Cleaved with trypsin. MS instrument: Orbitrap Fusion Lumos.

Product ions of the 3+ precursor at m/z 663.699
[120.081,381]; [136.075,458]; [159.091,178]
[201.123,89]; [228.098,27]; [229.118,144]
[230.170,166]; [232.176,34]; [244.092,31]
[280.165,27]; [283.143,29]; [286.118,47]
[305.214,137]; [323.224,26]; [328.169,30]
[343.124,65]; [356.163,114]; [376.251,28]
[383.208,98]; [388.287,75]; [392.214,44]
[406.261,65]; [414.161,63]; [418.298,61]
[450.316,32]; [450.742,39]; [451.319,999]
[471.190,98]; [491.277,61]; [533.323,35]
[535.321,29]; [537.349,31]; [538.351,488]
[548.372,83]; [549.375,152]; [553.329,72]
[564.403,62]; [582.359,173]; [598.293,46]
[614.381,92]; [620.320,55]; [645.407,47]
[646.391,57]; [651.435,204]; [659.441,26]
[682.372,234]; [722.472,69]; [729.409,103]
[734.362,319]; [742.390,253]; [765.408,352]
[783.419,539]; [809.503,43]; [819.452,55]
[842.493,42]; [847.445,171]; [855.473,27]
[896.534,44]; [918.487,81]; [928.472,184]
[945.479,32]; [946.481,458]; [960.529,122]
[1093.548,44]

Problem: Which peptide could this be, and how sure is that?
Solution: (tmtpro)-TFETYFSSALSK(tmtpro) (confidence 99%)

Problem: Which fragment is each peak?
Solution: y1+ 451.319, y2+ 538.351, y3+ 651.435, y4+ 722.472, y5+ 809.503, y6+ 896.534, b1+ 406.261, b2+ 553.329, b3+ 682.372, b4+ 783.419, b5+ 946.481, b6+ 1093.548, b2-H2O+ 535.321, b4-H2O+ 765.408, b5-H2O+ 928.472, a5+ 918.487, int LS 201.123, imm(F) 120.081, imm(Y) 136.075, whole tag 305.214

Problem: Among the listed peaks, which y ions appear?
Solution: y1, y2, y3, y4, y5 and y6.

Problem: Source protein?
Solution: Type 2 lactosamine alpha-2,3-sialyltransferase (St3gal6, Q8VIB3), residues 89 to 100.

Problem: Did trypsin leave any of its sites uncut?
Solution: Zero.

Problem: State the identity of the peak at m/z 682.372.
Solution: The peak at m/z 682.372 is the ion b3+, which here means the first 3 residues (TFE), charge 1+.